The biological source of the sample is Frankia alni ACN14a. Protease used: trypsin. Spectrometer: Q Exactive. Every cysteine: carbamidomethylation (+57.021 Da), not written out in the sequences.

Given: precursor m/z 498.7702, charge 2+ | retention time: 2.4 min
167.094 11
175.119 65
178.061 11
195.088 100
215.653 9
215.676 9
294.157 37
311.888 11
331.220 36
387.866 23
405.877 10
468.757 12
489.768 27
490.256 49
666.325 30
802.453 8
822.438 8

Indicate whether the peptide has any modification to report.
No.

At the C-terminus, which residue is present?
The residue is arginine (R).

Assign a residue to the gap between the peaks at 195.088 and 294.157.
The gap amounts to 99.069; the matching residue is valine (V) at residue mass 99.068.

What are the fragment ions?
167.09 [a2], 175.12 [y1], 195.09 [b2], 294.16 [b3], 331.22 [y2], 489.77 [precursor-H2O++], 490.26 [precursor-NH3++], 666.33 [b6], 802.45 [y6]

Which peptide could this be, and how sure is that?
- GHVKEDRR 98%